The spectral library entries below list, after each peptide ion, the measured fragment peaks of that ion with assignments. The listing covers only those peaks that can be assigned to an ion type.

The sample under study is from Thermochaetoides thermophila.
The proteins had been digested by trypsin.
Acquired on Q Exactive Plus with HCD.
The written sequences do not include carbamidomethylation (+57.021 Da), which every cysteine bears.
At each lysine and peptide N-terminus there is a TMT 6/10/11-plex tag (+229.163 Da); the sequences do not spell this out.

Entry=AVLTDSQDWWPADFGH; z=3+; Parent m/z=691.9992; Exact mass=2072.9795
# m/z (Th)	Intensity	Annotation
159.0912	1.00	immonium W
643.2822	0.79	y6
1059.5499	0.74	b8
729.4335	0.46	b5
513.3588	0.28	b3
156.0764	0.23	y1
213.0977	0.19	y2
400.2745	0.18	b2
614.4066	0.17	b4
829.3613	0.17	y7
284.1231	0.16	int(PAD)
360.1657	0.16	y3
475.1924	0.13	y4
816.4656	0.12	b6
1245.6294	0.09	b9
488.2135	0.09	int(PADFG)
546.2302	0.08	y5
944.5227	0.08	b7
301.2065	0.08	b1
110.0710	0.08	immonium H
322.1443	0.07	y6(2+)
625.2721	0.06	y6-18
230.1697	0.06	tag ion
1217.6365	0.05	a9
1042.5304	0.05	b8-17
798.4550	0.05	b6-18
331.1240	0.04	int(DSQ)
120.0805	0.04	immonium F
431.1914	0.04	int(PADF)
274.1179	0.04	int(DW-28)
244.0923	0.04	int(QD)
1041.5398	0.04	b8-18
596.3969	0.04	b4-18
916.5289	0.03	a7
216.0972	0.03	int(SQ)
169.0969	0.03	int(PA)
372.2798	0.03	a2
302.1131	0.03	int(DW)
141.1019	0.03	int(PA-28)
470.2027	0.03	int(WPAD)
926.5151	0.03	b7-18
$$$$
Est. probability: 0.99

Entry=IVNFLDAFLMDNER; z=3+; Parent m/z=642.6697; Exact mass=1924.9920
# m/z (Th)	Intensity	Annotation
703.4326	1.00	b4
120.0804	0.84	immonium F
556.3642	0.81	b3
664.2703	0.79	y5
777.3545	0.70	y6
931.5438	0.54	b6
1002.5798	0.49	b7
1110.4857	0.37	y9
924.4223	0.36	y7
995.4601	0.27	y8
418.2033	0.27	y3
533.2296	0.26	y4
675.4365	0.18	a4
175.1187	0.14	y1
442.3224	0.11	b2
229.1183	0.10	int(LD)
343.2531	0.10	b1
230.1699	0.09	tag ion
233.1640	0.09	int(FL-28)
816.5159	0.08	b5
1149.6489	0.08	b8
376.1846	0.07	int(FLD)
261.1586	0.04	int(FL)
647.2423	0.04	y5-17
401.1754	0.03	y3-17
334.1390	0.03	int(DAF)
359.1180	0.03	int(DNE)
799.4852	0.03	b5-17
528.3698	0.03	a3
$$$$
Est. probability: 0.99

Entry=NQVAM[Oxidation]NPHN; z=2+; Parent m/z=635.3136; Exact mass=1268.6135
# m/z (Th)	Intensity	Annotation
839.4570	1.00	b6-64
903.4582	0.96	b6
603.3145	0.75	prec-64(2+)
642.3784	0.68	b4
367.1718	0.55	y3
725.4164	0.37	b5-64
571.3438	0.36	b3
789.4159	0.34	b5
569.2891	0.26	b8(2+)
472.2729	0.26	b2
626.8026	0.23	prec-17(2+)
230.1707	0.23	tag ion
110.0714	0.21	immonium H
349.1626	0.13	y3-18
481.2174	0.13	y4
560.7808	0.12	b8-17(2+)
454.2612	0.11	b2-18
$$$$
Est. probability: 0.99

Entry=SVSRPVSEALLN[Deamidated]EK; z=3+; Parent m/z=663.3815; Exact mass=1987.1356
# m/z (Th)	Intensity	Annotation
742.4194	1.00	b12(2+)
505.3174	0.72	y2
620.3451	0.58	y3
230.1698	0.34	tag ion
684.9059	0.31	b11(2+)
376.2749	0.29	y1
628.3653	0.29	b10(2+)
657.7156	0.25	prec-17(3+)
733.4278	0.23	y4
536.3038	0.17	b8(2+)
571.8208	0.15	b9(2+)
657.3848	0.14	prec-18(3+)
642.3748	0.11	b4-17
806.9418	0.10	b13(2+)
1329.7368	0.08	y10
846.5132	0.08	y5
330.2047	0.07	b4(2+)
1125.6095	0.06	b9-17
1255.7114	0.06	b10
1368.7983	0.06	b11
838.4952	0.05	b6-17
487.3051	0.05	y2-18
1142.6342	0.05	b9
1133.6270	0.05	y8
463.2690	0.05	b7-17(2+)
563.3079	0.04	b9-17(2+)
370.2182	0.04	b5-17(2+)
1484.8323	0.04	b12 isotope
1071.6006	0.04	b8
1483.8247	0.04	b12
836.4756	0.04	y13(2+)
$$$$
Est. probability: 0.99

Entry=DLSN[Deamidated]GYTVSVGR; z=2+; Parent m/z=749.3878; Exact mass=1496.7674
# m/z (Th)	Intensity	Annotation
838.4404	1.00	y8
660.3392	0.71	b4
345.1962	0.37	b1
1153.5825	0.31	y11
740.3853	0.29	prec-18(2+)
880.4240	0.25	b6
1040.4995	0.22	y10
230.1697	0.22	tag ion
981.4722	0.20	b7
175.1186	0.16	y1
717.3600	0.15	b5
953.4689	0.15	y9
458.2801	0.14	b2
1167.5698	0.11	b9
963.4596	0.11	b7-18
215.1134	0.10	y2-17
1149.5612	0.10	b9-18
1080.5394	0.10	b8
545.3127	0.09	b3
418.2398	0.07	y4
430.2855	0.07	a2
1323.6494	0.07	b11
517.3103	0.06	y5
852.4289	0.06	a6
232.1398	0.06	y2
136.0754	0.06	immonium Y
158.0921	0.06	y1-17
618.3560	0.05	y6
1062.5294	0.04	b8-18
401.2131	0.04	y4-17
936.4450	0.04	y9-17
935.4566	0.04	y9-18
112.0866	0.04	immonium R-17
314.1818	0.04	y3-17
781.4203	0.03	y7
331.2067	0.03	y3
$$$$
Est. probability: 0.99

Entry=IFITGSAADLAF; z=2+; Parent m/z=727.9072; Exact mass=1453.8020
# m/z (Th)	Intensity	Annotation
1105.6058	1.00	b9
603.4054	0.34	b3
830.4955	0.28	b6-18
848.5065	0.27	b6
704.4528	0.23	b4
761.4744	0.19	b5
919.5443	0.18	b7
490.3215	0.12	b2
258.1076	0.10	int(AAD)
166.0857	0.10	y1
237.1225	0.08	y2
990.5815	0.07	b8
901.5353	0.06	b7-18
120.0804	0.06	immonium F
343.2534	0.05	b1
230.1694	0.04	tag ion
229.1175	0.04	int(DL)
201.1226	0.03	int(DL-28)
345.1388	0.03	int(SAAD)
300.1545	0.03	int(ADL)
1218.6895	0.03	b10
143.0812	0.03	int(AA)
185.1279	0.03	int(LA)
820.5148	0.02	a6
743.4648	0.02	b5-18
1087.5906	0.02	b9-18
575.4166	0.02	a3
891.5497	0.02	a7
157.1323	0.02	int(LA-28)
159.0754	0.02	int(TG)
686.4406	0.02	b4-18
187.0704	0.01	int(AD)
315.2577	0.01	a1
$$$$
Est. probability: 0.99